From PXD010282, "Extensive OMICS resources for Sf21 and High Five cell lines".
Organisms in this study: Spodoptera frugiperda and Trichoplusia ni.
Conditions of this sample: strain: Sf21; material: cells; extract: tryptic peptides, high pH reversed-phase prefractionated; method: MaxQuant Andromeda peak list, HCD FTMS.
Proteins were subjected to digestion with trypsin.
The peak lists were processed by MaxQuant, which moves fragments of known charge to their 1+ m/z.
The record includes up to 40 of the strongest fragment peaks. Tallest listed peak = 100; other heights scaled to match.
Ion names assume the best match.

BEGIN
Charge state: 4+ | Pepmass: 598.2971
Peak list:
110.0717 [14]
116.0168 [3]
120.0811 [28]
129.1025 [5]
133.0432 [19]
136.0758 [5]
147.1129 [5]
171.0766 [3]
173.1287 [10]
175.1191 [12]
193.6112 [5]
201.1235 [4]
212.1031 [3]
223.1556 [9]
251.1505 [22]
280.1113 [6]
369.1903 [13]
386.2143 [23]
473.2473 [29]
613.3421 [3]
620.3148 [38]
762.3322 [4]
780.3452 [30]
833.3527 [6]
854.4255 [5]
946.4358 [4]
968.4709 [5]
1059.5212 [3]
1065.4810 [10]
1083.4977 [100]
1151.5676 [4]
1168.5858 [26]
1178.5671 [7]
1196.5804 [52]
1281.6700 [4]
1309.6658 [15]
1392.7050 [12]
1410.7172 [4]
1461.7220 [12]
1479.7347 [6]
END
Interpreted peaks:
- b9, 1083.4977
- b10, 1196.5804
- y5, 620.3148
- y6, 780.3452
- y4, 473.2473
- imm. F, 120.0811
- a10, 1168.5858
- y3, 386.2143
- b2, 251.1505
- imm. C(cam), 133.0432
- b11, 1309.6658
- imm. H, 110.0717
- y3-NH3, 369.1903
- b12-H2O, 1392.7050
- y1, 175.1191
- b9-H2O, 1065.4810
- internal SL-CO, 173.1287
- a2, 223.1556
- b10-H2O, 1178.5671
- b13-H2O, 1479.7347
- b8, 968.4709
- b7, 854.4255
- y3++, 193.6112
- internal SL, 201.1235
- a11, 1281.6700
- b12, 1410.7172
- y6-H2O, 762.3322
- internal PN, 212.1031
Proposed sequence: HLHTLDHNDIITSLC[Carbamidomethyl]FSPNR (0.99)
Mods: carbamidomethylation on C15
Precursor mass error: -0.2 ppm
Explained intensity: 89%
Cleavages seen: 12 of 19
Protein: Small ribosomal subunit protein RACK1 (LOC118272196, A0A2H1WAA4)
Organism: Spodoptera frugiperda
Measured neutral mass: 2389.159 Da
Order not fixed by the main ion series: H1-L2, H3-H7, S13-L14, P18-N19